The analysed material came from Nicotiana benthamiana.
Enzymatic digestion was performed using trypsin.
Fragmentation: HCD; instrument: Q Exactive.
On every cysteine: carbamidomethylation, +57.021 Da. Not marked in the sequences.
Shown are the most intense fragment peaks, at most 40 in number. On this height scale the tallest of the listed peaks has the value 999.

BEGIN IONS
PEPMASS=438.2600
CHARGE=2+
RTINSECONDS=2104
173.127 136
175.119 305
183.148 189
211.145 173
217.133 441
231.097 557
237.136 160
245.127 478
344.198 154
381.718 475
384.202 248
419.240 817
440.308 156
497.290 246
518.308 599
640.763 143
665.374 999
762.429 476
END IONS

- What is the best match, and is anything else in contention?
  LPFVPFR (very strong, 99%)

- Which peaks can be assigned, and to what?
  y1 (175.119); a2 (183.148); b2 (211.145); int PF-CO (217.133); int PF (245.127); int PFV (344.198); y6^2 (381.718); y3 (419.240); y4 (518.308); y5 (665.374); y6 (762.429)